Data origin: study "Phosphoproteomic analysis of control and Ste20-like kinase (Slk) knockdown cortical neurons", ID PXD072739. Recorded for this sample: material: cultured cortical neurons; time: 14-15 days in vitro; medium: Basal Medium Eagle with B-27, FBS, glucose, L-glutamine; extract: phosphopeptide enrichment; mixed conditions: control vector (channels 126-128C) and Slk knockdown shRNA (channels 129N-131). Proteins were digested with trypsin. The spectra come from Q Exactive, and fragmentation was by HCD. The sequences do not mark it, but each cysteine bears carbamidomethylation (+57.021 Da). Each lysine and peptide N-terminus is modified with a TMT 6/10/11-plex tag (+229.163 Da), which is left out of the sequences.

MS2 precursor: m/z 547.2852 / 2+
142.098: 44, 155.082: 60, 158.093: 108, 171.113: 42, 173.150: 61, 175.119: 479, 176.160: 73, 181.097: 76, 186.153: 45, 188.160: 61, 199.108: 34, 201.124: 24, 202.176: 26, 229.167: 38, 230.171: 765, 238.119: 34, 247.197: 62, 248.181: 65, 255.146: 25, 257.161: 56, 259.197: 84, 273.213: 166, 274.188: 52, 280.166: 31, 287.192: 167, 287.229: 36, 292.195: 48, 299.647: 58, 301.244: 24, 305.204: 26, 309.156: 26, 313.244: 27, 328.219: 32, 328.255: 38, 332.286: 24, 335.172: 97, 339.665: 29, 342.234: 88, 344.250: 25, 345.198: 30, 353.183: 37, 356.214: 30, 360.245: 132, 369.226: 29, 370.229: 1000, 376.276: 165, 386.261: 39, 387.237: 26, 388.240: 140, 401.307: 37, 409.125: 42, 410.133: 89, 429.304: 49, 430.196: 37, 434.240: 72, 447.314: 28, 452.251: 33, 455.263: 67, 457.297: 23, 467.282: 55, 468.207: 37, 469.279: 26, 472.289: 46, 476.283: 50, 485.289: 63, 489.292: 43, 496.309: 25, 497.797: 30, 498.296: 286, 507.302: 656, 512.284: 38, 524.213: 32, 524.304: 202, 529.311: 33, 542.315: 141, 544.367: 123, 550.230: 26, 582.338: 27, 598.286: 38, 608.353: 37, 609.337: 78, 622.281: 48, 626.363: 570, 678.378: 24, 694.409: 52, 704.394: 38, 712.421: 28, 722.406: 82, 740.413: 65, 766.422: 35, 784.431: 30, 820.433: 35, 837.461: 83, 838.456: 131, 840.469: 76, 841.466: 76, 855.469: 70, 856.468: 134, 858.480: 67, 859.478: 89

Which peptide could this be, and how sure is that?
{"GT[+79.9663]PGPTVR": "high, 99%"}

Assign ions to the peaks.
158.093 (y1-NH3), 175.119 (y1), 230.171 (tag ion), 257.161 (y2-NH3), 259.197 (a1), 274.188 (y2), 287.192 (b1), 353.183 (int. PGPT), 370.229 (b2-H3PO4), 452.251 (int. PGPTV), 455.263 (y4-NH3), 467.282 (b3-H3PO4), 468.207 (b2), 472.289 (y4), 498.296 (precursor-H3PO4++), 512.284 (y5-NH3), 524.304 (b4-H3PO4), 529.311 (y5), 608.353 (y6-H2O), 609.337 (y6-NH3), 622.281 (b4), 626.363 (y6), 722.406 (b6-H3PO4)

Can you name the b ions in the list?
b1, b2 and b4.

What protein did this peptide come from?
Calpain-5 (Capn5, O08688), residues 43 to 50.